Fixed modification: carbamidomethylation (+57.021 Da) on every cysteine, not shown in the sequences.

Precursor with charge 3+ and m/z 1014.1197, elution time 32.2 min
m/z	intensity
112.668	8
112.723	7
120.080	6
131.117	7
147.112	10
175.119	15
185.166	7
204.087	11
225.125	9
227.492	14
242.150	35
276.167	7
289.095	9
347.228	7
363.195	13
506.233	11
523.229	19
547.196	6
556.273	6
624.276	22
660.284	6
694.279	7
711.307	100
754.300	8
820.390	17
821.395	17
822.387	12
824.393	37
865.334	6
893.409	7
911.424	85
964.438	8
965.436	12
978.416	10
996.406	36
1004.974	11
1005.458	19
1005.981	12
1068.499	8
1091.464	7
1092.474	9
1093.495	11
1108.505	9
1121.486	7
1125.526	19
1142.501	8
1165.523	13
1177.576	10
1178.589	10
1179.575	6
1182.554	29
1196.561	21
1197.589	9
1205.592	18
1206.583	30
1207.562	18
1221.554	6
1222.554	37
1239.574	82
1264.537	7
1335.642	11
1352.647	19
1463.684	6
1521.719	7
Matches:
  LQSSSASYGGGFGGGSCQLGGGR[Deamidated]SISTCSTR (90%)
Modified residues: citrullination on R23
Formula: C121H194N40O48S2
Monoisotopic mass: 3039.3411 Da
Error: -1.2 ppm
Explained intensity: 57%
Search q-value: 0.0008
From protein: IF rod domain-containing protein (KRT13, A0A3Q1LJB2)
Species: Bos taurus
Fragment assignments:
120.080 immonium F
175.119 y1
225.125 b2-NH3
242.150 b2
276.167 y2
289.095 int CQ
363.195 y3
523.229 y4
556.273 b6-H2O
624.276 y5
694.279 y6-NH3
711.307 y6
893.409 y8-H2O
911.424 y8
978.416 b11-NH3
1068.499 y9
1108.505 y10-NH3
1125.526 y10
1142.501 b12
1165.523 b25^2+
1182.554 y11
1221.554 y12-H2O
1222.554 y12-NH3
1239.574 y12
1335.642 y13-NH3
1352.647 y13
1463.684 y14-NH3

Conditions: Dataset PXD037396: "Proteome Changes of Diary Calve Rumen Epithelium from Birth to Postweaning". Derived from Bos taurus. Sample details: strain: Holstein; material: rumen epithelium. The digestion used trypsin. Instrument: Q Exactive HF (fragmentation by HCD).